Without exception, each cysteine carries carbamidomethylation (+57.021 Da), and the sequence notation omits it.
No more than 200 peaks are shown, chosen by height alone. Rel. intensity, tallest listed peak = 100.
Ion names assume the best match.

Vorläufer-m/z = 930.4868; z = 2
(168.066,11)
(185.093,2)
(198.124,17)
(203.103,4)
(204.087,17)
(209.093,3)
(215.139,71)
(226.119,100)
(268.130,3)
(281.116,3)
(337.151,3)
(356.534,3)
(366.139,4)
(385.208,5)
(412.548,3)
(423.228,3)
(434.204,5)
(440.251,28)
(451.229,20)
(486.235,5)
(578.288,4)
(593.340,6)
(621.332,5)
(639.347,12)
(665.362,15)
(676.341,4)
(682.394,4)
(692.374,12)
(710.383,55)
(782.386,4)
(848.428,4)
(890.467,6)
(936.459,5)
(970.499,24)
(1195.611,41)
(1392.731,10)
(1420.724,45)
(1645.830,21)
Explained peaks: 215.139 y2 +PV | 440.251 y4 +PQ | 665.362 y6 +PQ | 890.467 y8 +PQ | 203.103 b2 +TT | 639.347 b6 | 710.383 b7 +A | 970.499 b9 +PY | 1195.611 b11 +PQ | 1420.724 b13 +PQ | 1645.830 b15 +PQ | 423.228 y4-NH3 | 185.093 b2-H2O | 385.208 b4-H2O | 621.332 b6-H2O | 692.374 b7-H2O | 1392.731 a13 | 198.124 internal-PQ-CO | 226.119 internal-PQ | 451.229 internal-PQPQ | 486.235 internal-PYPQ | 676.341 internal-PQPQPQ
Putative peptide: TTTVVHAPYPQPQPQPV (high)
Modified residues: none | Backbone bonds with an ion: 7 of 16 | Precursor neutral mass: 1858.959 Da

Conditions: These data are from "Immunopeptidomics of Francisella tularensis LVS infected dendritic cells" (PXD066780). The peptides were analyzed without enzymatic digestion. Recorded on Q Exactive.